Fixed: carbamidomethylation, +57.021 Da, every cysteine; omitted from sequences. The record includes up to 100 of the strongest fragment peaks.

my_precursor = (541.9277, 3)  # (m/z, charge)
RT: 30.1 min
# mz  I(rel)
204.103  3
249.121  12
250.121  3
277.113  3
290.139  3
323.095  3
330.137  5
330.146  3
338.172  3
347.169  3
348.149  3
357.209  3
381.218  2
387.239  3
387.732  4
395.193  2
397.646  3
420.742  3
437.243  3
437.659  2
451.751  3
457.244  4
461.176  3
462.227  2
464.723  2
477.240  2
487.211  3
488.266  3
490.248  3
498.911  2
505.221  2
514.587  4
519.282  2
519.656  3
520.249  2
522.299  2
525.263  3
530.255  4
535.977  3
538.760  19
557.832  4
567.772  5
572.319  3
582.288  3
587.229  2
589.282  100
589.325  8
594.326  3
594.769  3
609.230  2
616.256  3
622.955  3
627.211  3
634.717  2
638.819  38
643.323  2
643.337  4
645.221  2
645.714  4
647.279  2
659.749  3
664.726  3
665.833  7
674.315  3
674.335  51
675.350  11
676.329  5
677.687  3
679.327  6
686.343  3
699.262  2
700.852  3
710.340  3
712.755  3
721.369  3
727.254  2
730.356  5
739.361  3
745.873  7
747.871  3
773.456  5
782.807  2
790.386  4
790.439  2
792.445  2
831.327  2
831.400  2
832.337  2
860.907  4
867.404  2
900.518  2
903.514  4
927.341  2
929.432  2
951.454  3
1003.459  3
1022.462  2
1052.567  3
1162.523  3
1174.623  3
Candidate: EFAVTMRPTEASER
Confidence: very strong
Modified residues: none; Monoisotopic mass: 1622.7723 Da; Precursor mass error: -6.8 ppm; Share of listed intensity explained: 49%; Source protein: Docking protein 2 (DOK2, O60496); Location: 150-163; Protein's organism: Homo sapiens; Measured neutral mass: 1622.761 Da; Residues the ladder does not order: M6-R7, P8-E10, A11-R14
Interpreted peaks: y(4) 462.23, y(7)^2+ +PTE 395.19, y(9)^2+ +MR 538.76, y(10)^2+ +T 589.28, y(11)^2+ +V 638.82, y(12)^2+ +A 674.34, y(13)^2+ +F 747.87, b(3) +EFA 348.15, y(6)-18 674.32, y(8)-17^2+ 464.72, y(12)-17^2+ 665.83, y(13)-17^2+ 739.36, b(3)-18 330.15, b(5)-18 530.26, a(2) 249.12, internal-VTMR 488.27

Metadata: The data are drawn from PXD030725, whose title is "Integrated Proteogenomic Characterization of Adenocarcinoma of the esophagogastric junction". The sample analysed here came from Homo sapiens. Recorded for this sample: material: esophagogastric junction tissue. Protein cleavage by trypsin. Spectrometer: autoflex.